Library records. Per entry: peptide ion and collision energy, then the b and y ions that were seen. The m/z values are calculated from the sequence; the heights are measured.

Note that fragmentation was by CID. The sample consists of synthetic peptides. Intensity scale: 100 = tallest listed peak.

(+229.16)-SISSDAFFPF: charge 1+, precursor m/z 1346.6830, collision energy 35
```
430.2863 | 1 (b2)
517.3184 | 1 (b3)
604.3503 | 1 (b4)
719.3773 | 25 (b5)
790.4144 | 16 (b6)
937.4828 | 50 (b7)
1084.5513 | 100 (b8)
1181.6040 | 7 (b9)
```

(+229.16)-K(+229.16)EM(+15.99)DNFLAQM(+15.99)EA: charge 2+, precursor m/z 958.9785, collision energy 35
```
565.2286 | 5 (y5)
587.4281 | 10 (b1)
620.3258 | 10 (b6(2+))
676.8679 | 15 (b7(2+))
712.3864 | 20 (b8(2+))
716.4707 | 5 (b2)
776.4157 | 50 (b9(2+))
849.9334 | 60 (b10(2+))
914.4547 | 100 (b11(2+))
939.4241 | 10 (y8)
978.5330 | 20 (b4)
1239.6444 | 10 (b6)
1352.7284 | 15 (b7)
1423.7655 | 20 (b8)
1551.8241 | 5 (b9)
```

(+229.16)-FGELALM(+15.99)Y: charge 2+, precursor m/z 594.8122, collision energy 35
```
182.0812 | 3 (y1)
329.1166 | 51 (y2)
434.2601 | 2 (b2)
442.2006 | 25 (y3)
513.2377 | 12 (y4)
563.3027 | 29 (b3)
626.3218 | 5 (y5)
676.3867 | 17 (b4)
747.4238 | 60 (b5)
812.3859 | 2 (y7)
860.5079 | 100 (b6)
1007.5433 | 20 (b7)
```

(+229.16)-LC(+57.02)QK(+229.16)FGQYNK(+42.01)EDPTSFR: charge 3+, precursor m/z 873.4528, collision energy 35
```
494.8043 | 2 (b4(2+))
568.3386 | 2 (b5(2+))
596.8493 | 2 (b6(2+))
607.3198 | 53 (y5)
660.8785 | 3 (b7(2+))
722.3468 | 3 (y6)
742.3442 | 5 (y12(2+))
799.4317 | 5 (b9(2+))
851.3893 | 4 (y7)
884.4844 | 5 (b10(2+))
949.0057 | 9 (b11(2+))
988.6014 | 1 (b4)
1006.5192 | 100 (b12(2+))
1021.4949 | 1 (y8)
1105.5695 | 1 (b14(2+))
1135.6698 | 3 (b5)
1138.5520 | 3 (y16(2+))
1222.6196 | 2 (b16(2+))
1298.6012 | 1 (y10)
1483.6812 | 1 (y12)
```

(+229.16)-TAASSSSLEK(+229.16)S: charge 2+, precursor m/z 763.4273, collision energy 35
```
331.2179 | 20 (b1)
396.7369 | 1 (y5(2+))
402.2550 | 31 (b2)
440.2529 | 3 (y6(2+))
463.3078 | 38 (y2)
473.2921 | 28 (b3)
527.2849 | 18 (y8(2+))
560.3242 | 21 (b4)
592.3503 | 20 (y3)
598.3220 | 25 (y10(2+))
647.3562 | 16 (b5)
705.4344 | 19 (y4)
710.9060 | 100 (b10(2+))
734.3882 | 17 (b6)
792.4664 | 17 (y5)
821.4202 | 12 (b7)
879.4985 | 23 (y6)
934.5043 | 10 (b8)
966.5305 | 29 (y7)
1053.5625 | 44 (y8)
1063.5469 | 47 (b9)
1124.5996 | 31 (y9)
1195.6367 | 29 (y10)
```

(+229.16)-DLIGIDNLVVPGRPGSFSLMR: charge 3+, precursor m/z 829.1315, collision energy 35
```
327.1756 | 3 (y5(2+))
345.1971 | 22 (b1)
419.2435 | 1 (y3)
447.7287 | 4 (y8(2+))
458.2812 | 20 (b2)
506.2755 | 1 (y4)
525.7793 | 3 (y9(2+))
554.2900 | 2 (y10(2+))
571.3653 | 26 (b3)
602.8164 | 15 (y11(2+))
628.3867 | 23 (b4)
652.3506 | 7 (y12(2+))
653.3439 | 3 (y5)
701.8848 | 9 (y13(2+))
740.3760 | 5 (y6)
741.4708 | 17 (b5)
758.4269 | 8 (y14(2+))
796.4721 | 17 (b13(2+))
797.3975 | 16 (y7)
815.4483 | 100 (y15(2+))
844.9985 | 2 (b14(2+))
856.4977 | 44 (b6)
872.9618 | 11 (y16(2+))
873.5092 | 3 (b15(2+))
894.4502 | 32 (y8)
929.5038 | 4 (y17(2+))
958.0145 | 47 (y18(2+))
970.5406 | 28 (b7)
990.5594 | 4 (b17(2+))
1014.5566 | 24 (y19(2+))
1034.0754 | 5 (b18(2+))
1050.5513 | 2 (y9)
1071.0986 | 46 (y20(2+))
1083.6248 | 15 (b8)
1090.6174 | 13 (b19(2+))
1156.1377 | 27 (b20(2+))
1182.6931 | 11 (b9)
1204.6255 | 5 (y11)
1281.7616 | 11 (b10)
1303.6940 | 1 (y12)
```

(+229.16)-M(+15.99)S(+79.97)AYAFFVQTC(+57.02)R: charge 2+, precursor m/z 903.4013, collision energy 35
```
377.2056 | 6 (b1)
436.1973 | 3 (y3)
544.2040 | 3 (b2)
564.2559 | 8 (y4)
596.2844 | 2 (y9(2+))
663.3243 | 7 (y5)
715.3021 | 16 (y11(2+))
778.3044 | 14 (b4)
810.3927 | 100 (y6)
849.3416 | 30 (b5)
957.4611 | 13 (y7)
996.4099 | 7 (b6)
1028.4982 | 17 (y8)
1143.4784 | 5 (b7)
1191.5615 | 14 (y9)
1242.5468 | 7 (b8)
1262.5986 | 26 (y10)
1370.6053 | 3 (b9)
1429.5970 | 7 (y11)
```

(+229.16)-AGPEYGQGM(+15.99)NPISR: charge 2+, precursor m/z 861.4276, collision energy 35
```
584.3242 | 100 (b4)
747.3875 | 50 (b5)
1138.5310 | 50 (y10)
1421.6478 | 50 (y13)
```

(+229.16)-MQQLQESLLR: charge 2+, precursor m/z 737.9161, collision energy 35
```
288.2030 | 4 (y2)
361.2107 | 35 (b1)
401.2871 | 4 (y3)
488.3191 | 97 (y4)
489.2693 | 45 (b2)
617.3278 | 79 (b3)
730.4119 | 65 (b4)
745.4203 | 17 (y6)
858.5043 | 70 (y7)
986.5629 | 35 (y8)
987.5131 | 100 (b6)
1074.5452 | 29 (b7)
1114.6215 | 58 (y9)
1187.6292 | 34 (b8)
1300.7133 | 42 (b9)
```

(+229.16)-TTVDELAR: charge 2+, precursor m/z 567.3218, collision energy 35
```
175.1190 | 12 (y1)
244.6450 | 2 (y4(2+))
246.1561 | 2 (y2)
331.2179 | 6 (b1)
359.2401 | 24 (y3)
432.2656 | 12 (b2)
488.2827 | 100 (y4)
531.3340 | 7 (b3)
603.3097 | 6 (y5)
646.3609 | 97 (b4)
702.3781 | 9 (y6)
775.4035 | 37 (b5)
803.4258 | 10 (y7)
888.4876 | 16 (b6)
959.5247 | 26 (b7)
```

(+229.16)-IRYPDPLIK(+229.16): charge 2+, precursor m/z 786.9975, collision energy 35
```
376.2757 | 9 (y1)
437.7528 | 1 (b5(2+))
489.3598 | 4 (y2)
499.3554 | 3 (b2)
662.4187 | 2 (b3)
699.4966 | 100 (y4)
874.4984 | 96 (b5)
911.5764 | 2 (y6)
1074.6396 | 2 (y7)
1084.6353 | 1 (b7)
1197.7194 | 4 (b8)
```

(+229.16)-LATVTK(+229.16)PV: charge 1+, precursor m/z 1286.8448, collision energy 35
```
414.2914 | 1 (b2)
515.3391 | 3 (b3)
572.3969 | 2 (y3)
614.4075 | 6 (b4)
673.4446 | 7 (y4)
715.4551 | 6 (b5)
772.5130 | 3 (y5)
873.5607 | 5 (y6)
944.5978 | 6 (y7)
1072.7130 | 100 (b6)
1169.7659 | 3 (b7)
```

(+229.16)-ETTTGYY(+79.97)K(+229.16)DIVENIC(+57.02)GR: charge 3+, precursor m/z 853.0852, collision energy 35
```
310.1527 | 1 (y5(2+))
359.2128 | 10 (b1)
374.6740 | 2 (y6(2+))
392.1711 | 5 (y3)
424.2082 | 1 (y7(2+))
460.2605 | 6 (b2)
505.2551 | 6 (y4)
561.3082 | 5 (b3)
619.2980 | 23 (y5)
662.3558 | 9 (b4)
716.8926 | 6 (y10(2+))
719.3773 | 9 (b5)
741.8677 | 9 (b8(2+))
748.3406 | 16 (y6)
799.3812 | 100 (b9(2+))
838.4075 | 19 (y11(2+))
847.4091 | 9 (y7)
855.9232 | 1 (b10(2+))
882.4406 | 6 (b6)
905.4575 | 22 (b11(2+))
919.9391 | 5 (y12(2+))
948.4498 | 23 (y13(2+))
960.4931 | 44 (y8)
969.9788 | 9 (b12(2+))
998.9737 | 9 (y14(2+))
1027.0002 | 20 (b13(2+))
1049.4976 | 7 (y15(2+))
1075.5200 | 9 (y9)
1083.5422 | 4 (b14(2+))
1100.0214 | 9 (y16(2+))
1125.4703 | 5 (b7)
1163.5576 | 5 (b15(2+))
1192.0682 | 24 (b16(2+))
1597.7551 | 1 (b9)
```